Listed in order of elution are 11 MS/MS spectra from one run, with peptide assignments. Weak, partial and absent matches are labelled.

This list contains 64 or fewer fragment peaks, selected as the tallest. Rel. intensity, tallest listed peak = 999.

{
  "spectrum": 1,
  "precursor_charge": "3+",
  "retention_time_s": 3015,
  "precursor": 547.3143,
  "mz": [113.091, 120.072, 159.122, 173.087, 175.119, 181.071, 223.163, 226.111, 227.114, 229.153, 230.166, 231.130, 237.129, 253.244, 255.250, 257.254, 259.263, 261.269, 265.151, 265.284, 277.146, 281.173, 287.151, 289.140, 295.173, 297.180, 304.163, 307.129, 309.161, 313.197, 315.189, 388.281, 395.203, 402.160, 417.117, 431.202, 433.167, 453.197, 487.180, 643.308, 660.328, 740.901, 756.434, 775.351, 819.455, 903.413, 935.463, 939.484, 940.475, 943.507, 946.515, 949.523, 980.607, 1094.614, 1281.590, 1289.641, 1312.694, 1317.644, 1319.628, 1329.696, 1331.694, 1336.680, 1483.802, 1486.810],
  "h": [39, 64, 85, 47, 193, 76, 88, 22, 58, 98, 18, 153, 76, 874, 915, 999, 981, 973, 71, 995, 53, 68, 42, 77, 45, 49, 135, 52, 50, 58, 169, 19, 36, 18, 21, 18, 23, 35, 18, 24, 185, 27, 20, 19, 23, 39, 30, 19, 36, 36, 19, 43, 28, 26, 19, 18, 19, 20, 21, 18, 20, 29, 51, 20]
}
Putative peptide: [TMTpro]-K[TMTpro]QDLQDER
Confidence: strong
Matched peaks: 175.119 (y1), 304.163 (y2), 402.160 (y3-NH3), 643.308 (y5-NH3), 660.328 (y5), 775.351 (y6), 903.413 (y7), 980.607 (b3)

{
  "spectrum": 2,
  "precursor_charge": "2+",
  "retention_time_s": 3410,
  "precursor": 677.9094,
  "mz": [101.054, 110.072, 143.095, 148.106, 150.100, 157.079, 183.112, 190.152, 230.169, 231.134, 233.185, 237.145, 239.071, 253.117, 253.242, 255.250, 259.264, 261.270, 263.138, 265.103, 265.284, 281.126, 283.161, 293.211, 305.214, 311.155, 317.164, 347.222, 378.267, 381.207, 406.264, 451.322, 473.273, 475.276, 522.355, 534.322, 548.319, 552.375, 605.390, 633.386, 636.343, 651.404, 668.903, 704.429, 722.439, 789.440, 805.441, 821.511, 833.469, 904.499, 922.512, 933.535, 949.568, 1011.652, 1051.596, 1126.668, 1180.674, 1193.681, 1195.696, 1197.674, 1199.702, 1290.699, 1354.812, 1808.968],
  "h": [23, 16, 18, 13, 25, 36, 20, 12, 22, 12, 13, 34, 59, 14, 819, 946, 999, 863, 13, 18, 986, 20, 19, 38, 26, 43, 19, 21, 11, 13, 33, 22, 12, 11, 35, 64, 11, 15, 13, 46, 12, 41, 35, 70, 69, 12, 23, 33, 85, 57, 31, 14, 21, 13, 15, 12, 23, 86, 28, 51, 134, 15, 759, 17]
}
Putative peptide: [TMTpro]-TQVAEAK[TMTpro]
Confidence: strong
Matched peaks: 305.214 (cleaved tag), 378.267 (a1), 406.264 (b1), 451.322 (y1), 522.355 (y2), 534.322 (b2), 605.390 (a3), 633.386 (b3), 651.404 (y3), 668.903 (parent-H2O++), 704.429 (b4), 722.439 (y4), 821.511 (y5), 833.469 (b5), 904.499 (b6), 949.568 (y6)

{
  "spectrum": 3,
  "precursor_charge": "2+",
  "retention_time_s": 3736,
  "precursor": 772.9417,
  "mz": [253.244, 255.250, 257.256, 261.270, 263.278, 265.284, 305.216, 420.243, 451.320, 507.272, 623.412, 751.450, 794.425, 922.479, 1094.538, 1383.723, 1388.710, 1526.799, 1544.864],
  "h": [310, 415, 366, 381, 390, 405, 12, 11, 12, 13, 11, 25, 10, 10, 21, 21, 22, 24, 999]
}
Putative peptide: [TMTpro]-DSLSSQATK[TMTpro]
Confidence: strong
Matched peaks: 305.216 (cleaved tag), 420.243 (b1), 451.320 (y1), 507.272 (b2), 623.412 (y3), 751.450 (y4), 794.425 (b5), 922.479 (b6)

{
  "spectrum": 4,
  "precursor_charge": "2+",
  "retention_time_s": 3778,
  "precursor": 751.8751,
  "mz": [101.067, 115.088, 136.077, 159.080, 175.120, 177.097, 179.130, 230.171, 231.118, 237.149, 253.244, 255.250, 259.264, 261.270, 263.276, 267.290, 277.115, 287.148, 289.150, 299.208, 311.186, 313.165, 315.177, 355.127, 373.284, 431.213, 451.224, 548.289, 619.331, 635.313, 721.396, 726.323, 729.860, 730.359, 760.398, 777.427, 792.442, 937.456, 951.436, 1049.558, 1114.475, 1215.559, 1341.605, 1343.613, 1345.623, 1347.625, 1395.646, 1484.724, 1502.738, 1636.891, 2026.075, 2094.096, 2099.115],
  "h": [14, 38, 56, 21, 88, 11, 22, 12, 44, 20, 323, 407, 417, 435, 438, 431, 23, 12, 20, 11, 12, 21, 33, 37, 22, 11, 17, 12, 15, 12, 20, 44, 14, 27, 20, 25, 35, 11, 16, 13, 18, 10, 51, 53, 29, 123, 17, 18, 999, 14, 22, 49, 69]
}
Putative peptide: [TMTpro]-TC[Carbamidomethyl]C[Carbamidomethyl]PQYTIR
Confidence: strong
Matched peaks: 136.077 (imm(Y)), 175.120 (y1), 548.289 (b2-H2O), 726.323 (b3), 760.398 (y6-NH3), 777.427 (y6), 937.456 (y7), 951.436 (b5), 1215.559 (b7), 1502.738 (parent)

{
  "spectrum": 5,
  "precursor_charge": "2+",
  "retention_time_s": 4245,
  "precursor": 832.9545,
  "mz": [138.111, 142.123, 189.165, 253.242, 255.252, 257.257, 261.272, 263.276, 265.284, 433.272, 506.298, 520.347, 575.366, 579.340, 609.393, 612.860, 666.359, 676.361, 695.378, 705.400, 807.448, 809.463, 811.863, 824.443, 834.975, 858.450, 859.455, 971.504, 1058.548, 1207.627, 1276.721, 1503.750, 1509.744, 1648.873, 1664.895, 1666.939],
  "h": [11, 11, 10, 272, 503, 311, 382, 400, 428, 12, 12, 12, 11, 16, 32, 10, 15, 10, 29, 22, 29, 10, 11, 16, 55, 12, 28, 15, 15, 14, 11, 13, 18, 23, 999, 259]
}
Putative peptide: [TMTpro]-QSSSLYEDK[TMTpro]
Confidence: strong
Matched peaks: 433.272 (b1), 579.340 (a3), 676.361 (b4-H2O), 695.378 (y3), 807.448 (b5), 824.443 (parent-NH3++), 858.450 (y4), 1058.548 (y6), 1664.895 (parent)

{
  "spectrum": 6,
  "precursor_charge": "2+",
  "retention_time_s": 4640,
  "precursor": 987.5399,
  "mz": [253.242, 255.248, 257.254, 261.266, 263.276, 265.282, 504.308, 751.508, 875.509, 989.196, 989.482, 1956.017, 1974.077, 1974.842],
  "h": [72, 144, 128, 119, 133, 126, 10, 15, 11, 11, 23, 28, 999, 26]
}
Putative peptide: [TMTpro]-AQLQEYQEQTK[TMTpro]
Confidence: weak
Matched peaks: 504.308 (b2), 1974.077 (parent)

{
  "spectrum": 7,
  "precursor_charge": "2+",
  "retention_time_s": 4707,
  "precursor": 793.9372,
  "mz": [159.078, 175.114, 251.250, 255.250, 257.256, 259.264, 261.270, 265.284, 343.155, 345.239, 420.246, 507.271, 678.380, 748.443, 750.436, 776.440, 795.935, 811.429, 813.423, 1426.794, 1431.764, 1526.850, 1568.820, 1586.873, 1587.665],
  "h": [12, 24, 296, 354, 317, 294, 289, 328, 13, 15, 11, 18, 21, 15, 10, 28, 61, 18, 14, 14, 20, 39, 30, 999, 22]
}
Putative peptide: [TMTpro]-DSIGVC[Carbamidomethyl]AEK[TMTpro]
Confidence: strong
Matched peaks: 420.246 (b1), 507.271 (b2), 776.440 (b5), 811.429 (y4), 1586.873 (parent)

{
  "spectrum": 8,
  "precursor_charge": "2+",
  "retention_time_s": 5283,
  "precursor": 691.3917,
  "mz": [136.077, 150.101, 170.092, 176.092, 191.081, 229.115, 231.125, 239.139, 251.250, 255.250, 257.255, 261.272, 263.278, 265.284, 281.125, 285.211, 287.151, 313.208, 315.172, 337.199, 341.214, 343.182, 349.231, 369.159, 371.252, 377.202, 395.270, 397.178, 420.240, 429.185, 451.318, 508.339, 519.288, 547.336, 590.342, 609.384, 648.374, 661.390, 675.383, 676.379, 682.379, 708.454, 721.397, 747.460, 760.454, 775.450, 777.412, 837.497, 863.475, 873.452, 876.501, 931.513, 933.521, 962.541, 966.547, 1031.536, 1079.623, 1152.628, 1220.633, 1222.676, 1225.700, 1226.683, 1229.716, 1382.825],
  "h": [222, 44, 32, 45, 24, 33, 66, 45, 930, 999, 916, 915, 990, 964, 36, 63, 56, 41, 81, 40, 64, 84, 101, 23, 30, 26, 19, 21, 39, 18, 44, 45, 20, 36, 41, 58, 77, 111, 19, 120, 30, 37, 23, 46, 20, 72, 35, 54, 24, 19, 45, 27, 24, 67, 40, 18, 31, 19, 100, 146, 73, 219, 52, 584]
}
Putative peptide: [TMTpro]-DVAAVNGLYR
Confidence: strong
Matched peaks: 136.077 (imm(Y)), 420.240 (b1), 590.342 (b3), 661.390 (b4), 682.379 (parent-H2O++), 721.397 (y6), 760.454 (b5), 863.475 (y8), 931.513 (b7), 962.541 (y9)

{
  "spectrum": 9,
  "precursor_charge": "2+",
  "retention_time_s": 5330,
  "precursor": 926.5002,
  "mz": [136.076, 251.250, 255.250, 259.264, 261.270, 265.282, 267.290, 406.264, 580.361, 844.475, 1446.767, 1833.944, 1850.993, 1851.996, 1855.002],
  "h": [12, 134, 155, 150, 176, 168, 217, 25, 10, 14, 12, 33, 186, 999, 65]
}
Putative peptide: [TMTpro]-TPEVGGYTYEK[TMTpro]
Confidence: strong
Matched peaks: 136.076 (imm(Y)), 406.264 (b1), 580.361 (y2), 844.475 (y4), 1446.767 (y10), 1851.996 (parent)

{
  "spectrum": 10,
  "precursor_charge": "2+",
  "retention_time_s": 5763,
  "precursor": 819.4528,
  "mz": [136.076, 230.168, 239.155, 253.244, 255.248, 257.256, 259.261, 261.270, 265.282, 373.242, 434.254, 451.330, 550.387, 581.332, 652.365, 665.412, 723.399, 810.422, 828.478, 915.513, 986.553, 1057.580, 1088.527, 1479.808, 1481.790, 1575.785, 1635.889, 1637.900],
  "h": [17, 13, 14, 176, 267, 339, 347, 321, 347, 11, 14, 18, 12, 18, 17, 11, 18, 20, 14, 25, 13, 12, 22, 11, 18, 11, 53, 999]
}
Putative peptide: [TMTpro]-EFAASYDVK[TMTpro]
Confidence: strong
Matched peaks: 136.076 (imm(Y)), 434.254 (b1), 550.387 (y2), 581.332 (b2), 652.365 (b3), 665.412 (y3), 723.399 (b4), 810.422 (b5), 828.478 (y4), 915.513 (y5), 986.553 (y6), 1057.580 (y7), 1088.527 (b7), 1637.900 (parent)

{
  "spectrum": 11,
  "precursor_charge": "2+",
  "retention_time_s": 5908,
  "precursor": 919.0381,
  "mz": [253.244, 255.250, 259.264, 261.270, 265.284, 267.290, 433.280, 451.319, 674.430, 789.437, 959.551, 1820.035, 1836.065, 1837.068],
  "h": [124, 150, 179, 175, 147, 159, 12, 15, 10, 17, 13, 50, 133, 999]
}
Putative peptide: [TMTpro]-QQLDAVNEAIK[TMTpro]
Confidence: strong
Matched peaks: 433.280 (b1), 451.319 (y1), 789.437 (b4), 959.551 (b6), 1837.068 (parent)

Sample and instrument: Species of origin: Cricetulus griseus. The sample: run type: fraction series; strain: CHO-K1 GS; material: cells; extract: tryptic peptides, high pH reversed-phase fraction; fraction: fraction 2. Enzyme: trypsin. Measurements were performed with timsTOF Pro as the instrument.